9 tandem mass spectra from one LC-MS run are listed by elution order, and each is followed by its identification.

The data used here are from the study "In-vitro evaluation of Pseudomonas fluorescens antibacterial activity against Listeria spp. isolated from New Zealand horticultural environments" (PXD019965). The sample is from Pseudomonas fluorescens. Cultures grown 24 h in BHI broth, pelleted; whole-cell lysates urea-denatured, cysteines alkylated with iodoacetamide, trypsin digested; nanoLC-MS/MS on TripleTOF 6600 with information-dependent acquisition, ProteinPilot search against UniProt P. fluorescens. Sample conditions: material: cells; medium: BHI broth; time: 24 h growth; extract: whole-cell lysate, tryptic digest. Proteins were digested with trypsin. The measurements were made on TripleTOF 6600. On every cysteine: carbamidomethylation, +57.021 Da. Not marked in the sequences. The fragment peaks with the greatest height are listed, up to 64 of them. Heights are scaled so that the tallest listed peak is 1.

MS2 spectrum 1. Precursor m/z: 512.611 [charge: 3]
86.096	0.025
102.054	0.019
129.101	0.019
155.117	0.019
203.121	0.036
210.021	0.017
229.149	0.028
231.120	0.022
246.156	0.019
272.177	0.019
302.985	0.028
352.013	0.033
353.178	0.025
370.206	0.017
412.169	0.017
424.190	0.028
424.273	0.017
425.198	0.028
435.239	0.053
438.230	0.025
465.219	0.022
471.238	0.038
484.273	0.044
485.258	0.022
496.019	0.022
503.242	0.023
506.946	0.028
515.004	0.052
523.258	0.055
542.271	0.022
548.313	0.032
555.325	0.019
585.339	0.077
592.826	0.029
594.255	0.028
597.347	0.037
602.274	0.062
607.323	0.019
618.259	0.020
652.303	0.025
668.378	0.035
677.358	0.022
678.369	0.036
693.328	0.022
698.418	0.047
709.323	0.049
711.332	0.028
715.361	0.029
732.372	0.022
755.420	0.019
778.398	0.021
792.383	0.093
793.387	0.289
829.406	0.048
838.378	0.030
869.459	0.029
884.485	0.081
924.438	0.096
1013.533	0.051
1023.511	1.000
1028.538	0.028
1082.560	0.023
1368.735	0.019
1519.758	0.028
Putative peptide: APALTGGVNSAITHAR
Confidence: 0.90
Explained intensity: 8%
What each peak is:
86.10  imm. L/I
246.16  y2
435.24  y8(2+)
506.95  parent-17(3+)
597.35  y5
668.38  y6
755.42  y7
869.46  y8
1082.56  y11

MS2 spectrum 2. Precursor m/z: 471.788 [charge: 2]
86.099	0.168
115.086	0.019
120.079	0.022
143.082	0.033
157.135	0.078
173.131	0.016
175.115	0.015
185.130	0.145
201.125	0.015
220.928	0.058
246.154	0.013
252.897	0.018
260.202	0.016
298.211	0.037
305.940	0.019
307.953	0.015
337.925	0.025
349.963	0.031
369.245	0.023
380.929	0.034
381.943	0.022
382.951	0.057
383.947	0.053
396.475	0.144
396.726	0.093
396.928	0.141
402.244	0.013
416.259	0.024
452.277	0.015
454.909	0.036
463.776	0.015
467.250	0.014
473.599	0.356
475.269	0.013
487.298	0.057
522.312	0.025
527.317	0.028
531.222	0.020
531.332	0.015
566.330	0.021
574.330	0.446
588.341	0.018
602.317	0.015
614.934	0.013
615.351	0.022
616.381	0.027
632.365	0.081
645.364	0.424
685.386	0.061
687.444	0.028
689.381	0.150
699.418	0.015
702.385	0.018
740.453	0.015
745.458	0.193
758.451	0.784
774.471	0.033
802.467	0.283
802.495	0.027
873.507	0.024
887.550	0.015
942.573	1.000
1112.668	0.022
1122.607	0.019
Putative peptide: AILASAGLAR
Confidence: 0.95
Explained intensity: 57%
What each peak is:
86.10  imm. L/I
157.14  a2
185.13  b2
246.15  y2
298.21  b3
369.25  b4
416.26  y4
487.30  y5
527.32  b6
566.33  b7-18
574.33  y6
645.36  y7
740.45  y8-18
758.45  y8
942.57  parent

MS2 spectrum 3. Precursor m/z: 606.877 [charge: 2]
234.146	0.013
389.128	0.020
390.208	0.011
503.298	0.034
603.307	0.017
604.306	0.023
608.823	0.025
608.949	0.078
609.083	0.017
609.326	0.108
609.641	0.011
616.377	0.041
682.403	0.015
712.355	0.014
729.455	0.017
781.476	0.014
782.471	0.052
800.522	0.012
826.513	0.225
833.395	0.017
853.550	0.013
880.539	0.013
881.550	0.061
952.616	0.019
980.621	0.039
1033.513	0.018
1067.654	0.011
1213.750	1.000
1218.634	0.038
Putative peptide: LLRPAMVVVSK
Confidence: 0.90
Explained intensity: 3%
Organism: Pseudomonas fluorescens
What each peak is:
234.15  y2
682.40  b6
781.48  b7
880.54  b8

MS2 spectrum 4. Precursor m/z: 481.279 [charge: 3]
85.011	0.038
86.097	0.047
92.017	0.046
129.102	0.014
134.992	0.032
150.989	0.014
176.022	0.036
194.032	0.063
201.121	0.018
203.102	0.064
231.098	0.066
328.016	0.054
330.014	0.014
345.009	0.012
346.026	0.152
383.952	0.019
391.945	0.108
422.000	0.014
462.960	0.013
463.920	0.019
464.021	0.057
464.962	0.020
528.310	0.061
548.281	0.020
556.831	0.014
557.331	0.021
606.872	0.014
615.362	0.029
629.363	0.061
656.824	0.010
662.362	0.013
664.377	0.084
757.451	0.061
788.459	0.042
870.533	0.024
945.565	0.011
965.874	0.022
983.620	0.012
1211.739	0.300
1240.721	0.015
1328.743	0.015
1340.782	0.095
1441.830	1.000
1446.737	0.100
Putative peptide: TEVELLKTPNLGK
Confidence: 0.99
Explained intensity: 28%
Organism: Pseudomonas fluorescens
What each peak is:
86.10  imm. L/I
129.10  y1-18
203.10  a2
231.10  b2
528.31  y5
556.83  y10(2+)
629.36  y6
757.45  y7
870.53  y8
983.62  y9
1211.74  y11
1340.78  y12

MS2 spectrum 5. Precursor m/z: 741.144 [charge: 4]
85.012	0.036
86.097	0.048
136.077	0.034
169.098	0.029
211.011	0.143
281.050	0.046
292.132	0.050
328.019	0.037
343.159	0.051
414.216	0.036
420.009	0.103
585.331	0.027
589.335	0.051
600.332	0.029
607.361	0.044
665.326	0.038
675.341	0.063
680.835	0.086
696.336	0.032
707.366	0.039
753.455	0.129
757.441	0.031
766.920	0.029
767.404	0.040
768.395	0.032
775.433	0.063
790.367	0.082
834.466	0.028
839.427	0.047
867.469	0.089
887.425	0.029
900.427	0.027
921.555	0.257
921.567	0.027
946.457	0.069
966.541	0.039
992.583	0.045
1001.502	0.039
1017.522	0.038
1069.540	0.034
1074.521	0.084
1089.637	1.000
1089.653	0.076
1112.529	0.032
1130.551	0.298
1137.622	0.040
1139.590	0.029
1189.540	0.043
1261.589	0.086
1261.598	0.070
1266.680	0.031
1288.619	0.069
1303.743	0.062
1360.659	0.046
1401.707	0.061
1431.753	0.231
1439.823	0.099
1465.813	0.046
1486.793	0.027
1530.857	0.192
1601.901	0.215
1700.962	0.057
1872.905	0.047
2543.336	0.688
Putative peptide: YQSGKTPPAAEMVAVQDVPAPAPAAKAPAK
Confidence: 0.90
Explained intensity: 49%
Organism: Pseudomonas fluorescens
What each peak is:
136.08  imm. Y
169.10  int. PA
292.13  b2
343.16  int. VQD
665.33  b6
680.84  b13(2+)
753.46  y8
887.43  b17(2+)
921.56  y10
992.58  y11
1001.50  b10
1069.54  b21(2+)
1089.64  y12
1112.53  b11-18
1130.55  b11
1261.59  b12
1303.74  y14
1360.66  b13
1530.86  y16
1601.90  y17
1700.96  y18
1872.91  b18

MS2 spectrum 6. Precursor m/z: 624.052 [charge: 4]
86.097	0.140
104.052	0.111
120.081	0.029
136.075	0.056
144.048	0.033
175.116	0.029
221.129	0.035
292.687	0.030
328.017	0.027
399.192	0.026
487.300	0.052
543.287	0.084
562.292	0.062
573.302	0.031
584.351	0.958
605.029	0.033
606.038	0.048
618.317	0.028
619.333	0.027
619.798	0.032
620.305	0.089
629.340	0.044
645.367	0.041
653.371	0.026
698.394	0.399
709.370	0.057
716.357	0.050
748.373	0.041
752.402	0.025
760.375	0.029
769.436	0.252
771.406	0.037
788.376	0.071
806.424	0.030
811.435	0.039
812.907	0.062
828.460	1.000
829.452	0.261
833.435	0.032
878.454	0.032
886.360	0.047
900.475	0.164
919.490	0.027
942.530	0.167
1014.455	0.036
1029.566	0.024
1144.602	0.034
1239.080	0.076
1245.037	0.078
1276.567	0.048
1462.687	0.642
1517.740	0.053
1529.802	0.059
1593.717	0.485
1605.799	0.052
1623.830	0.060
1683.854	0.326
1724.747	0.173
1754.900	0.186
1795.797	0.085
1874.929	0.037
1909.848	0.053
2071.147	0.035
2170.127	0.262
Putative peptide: VSYVKPHGAMYNDMMANPAQLR
Confidence: 0.90
Explained intensity: 48%
Organism: Pseudomonas fluorescens
What each peak is:
86.10  imm. L/I
104.05  imm. M
136.08  imm. Y
175.12  y1
487.30  y4
584.35  y5
619.80  parent-17(4+)
698.39  y6
752.40  y7-17
769.44  y7
811.44  b7
900.48  y8
1014.46  y18-17(2+)
1462.69  b13
1593.72  b14
1724.75  b15
1795.80  b16
1909.85  b17

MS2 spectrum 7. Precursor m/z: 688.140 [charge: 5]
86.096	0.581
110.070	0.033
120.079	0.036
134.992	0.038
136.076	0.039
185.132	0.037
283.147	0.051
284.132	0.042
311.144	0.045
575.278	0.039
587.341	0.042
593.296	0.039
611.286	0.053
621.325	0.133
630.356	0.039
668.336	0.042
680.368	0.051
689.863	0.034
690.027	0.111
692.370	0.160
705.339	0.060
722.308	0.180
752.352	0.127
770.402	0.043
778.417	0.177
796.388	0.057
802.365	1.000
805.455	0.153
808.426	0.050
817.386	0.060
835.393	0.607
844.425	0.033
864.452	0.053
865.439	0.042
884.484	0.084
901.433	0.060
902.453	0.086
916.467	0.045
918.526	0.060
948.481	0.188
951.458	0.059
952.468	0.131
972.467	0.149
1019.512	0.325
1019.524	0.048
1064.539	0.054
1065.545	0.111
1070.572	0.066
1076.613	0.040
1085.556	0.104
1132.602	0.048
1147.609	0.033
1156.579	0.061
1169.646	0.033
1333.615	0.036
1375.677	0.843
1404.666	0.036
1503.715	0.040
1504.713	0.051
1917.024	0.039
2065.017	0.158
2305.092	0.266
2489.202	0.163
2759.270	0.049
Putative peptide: GVHPSDELLALPADFHLDSEHALAVPGCQGQR
Confidence: 0.90
Explained intensity: 50%
Organism: Pseudomonas fluorescens
What each peak is:
86.10  imm. L/I
110.07  imm. H
120.08  imm. F
722.31  b7
802.37  y7
817.39  b8-18
835.39  b8
901.43  y8
948.48  b9
972.47  y9
1019.51  b10
1085.56  y10
1132.60  b11
1156.58  y11
1404.67  y13-18
2305.09  y21
2489.20  y23

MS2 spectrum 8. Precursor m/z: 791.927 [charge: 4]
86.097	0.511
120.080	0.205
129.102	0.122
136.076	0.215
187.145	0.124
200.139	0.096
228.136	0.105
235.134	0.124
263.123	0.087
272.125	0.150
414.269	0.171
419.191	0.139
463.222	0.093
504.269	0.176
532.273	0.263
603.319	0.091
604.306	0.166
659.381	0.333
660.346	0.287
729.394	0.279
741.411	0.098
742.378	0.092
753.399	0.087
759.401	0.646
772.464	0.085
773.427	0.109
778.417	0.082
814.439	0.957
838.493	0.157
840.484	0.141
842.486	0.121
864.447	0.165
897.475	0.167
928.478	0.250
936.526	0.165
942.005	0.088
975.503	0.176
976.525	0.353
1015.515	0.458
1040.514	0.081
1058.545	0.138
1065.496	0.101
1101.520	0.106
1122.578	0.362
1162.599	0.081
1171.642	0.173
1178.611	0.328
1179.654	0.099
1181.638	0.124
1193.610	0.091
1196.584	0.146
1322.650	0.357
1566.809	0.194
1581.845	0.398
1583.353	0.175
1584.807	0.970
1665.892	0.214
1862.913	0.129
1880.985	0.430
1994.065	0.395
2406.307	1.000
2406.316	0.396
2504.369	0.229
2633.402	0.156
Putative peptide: GVDFIQVPTTLLSQVDSSVGGKTGINHPLGK
Confidence: 0.90
Explained intensity: 41%
Organism: Pseudomonas fluorescens
What each peak is:
86.10  imm. L/I
120.08  imm. F
129.10  a2
200.14  int. QV-28
228.14  int. QV
272.13  b3
414.27  y4
419.19  b4
532.27  b5
660.35  b6
742.38  b7-17
759.40  b7
897.48  y18(2+)
936.53  y9
1058.55  b10
1171.64  b11
1566.81  y16
1581.85  b15-17
1665.89  y17
1880.99  y19
1994.07  y20
2406.31  y24
2633.40  y26
Probably mixed in: TLYDFIDASGLYSNPINLSDR [z=3] - y5 604.31, y7 814.44, y8 928.48, y9 1015.52, b11 1196.58

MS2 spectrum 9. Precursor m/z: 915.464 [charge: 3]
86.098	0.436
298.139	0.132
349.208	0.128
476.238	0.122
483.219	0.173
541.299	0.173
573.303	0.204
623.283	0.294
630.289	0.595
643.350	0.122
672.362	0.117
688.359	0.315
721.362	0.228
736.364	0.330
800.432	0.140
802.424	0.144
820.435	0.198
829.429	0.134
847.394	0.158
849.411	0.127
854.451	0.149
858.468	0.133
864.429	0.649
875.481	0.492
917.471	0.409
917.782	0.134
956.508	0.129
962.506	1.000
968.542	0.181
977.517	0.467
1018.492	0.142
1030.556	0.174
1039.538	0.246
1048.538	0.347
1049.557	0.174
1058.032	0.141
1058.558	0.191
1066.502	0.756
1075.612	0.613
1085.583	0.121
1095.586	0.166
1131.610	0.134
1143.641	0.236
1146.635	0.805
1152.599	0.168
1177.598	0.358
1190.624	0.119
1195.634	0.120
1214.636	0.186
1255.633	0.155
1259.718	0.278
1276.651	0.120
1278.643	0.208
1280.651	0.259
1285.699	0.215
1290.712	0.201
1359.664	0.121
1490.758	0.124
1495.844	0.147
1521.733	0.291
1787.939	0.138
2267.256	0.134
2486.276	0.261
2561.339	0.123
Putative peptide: GQPAEFPVGGVIAGWTEALQLM[Oxidation]NAGSK
Confidence: 0.99
Explained intensity: 36%
What each peak is:
86.10  imm. L/I
298.14  int. PAE
476.24  y5
483.22  b5
623.28  y6
630.29  b6
672.36  y7-64
736.36  y7
847.39  y8-17
864.43  y8
977.52  y9
1039.54  b11
1048.54  y10
1058.03  y21(2+)
1152.60  b12
1177.60  y11
1214.64  y12-64
1278.64  y12
1280.65  b14
1521.73  y14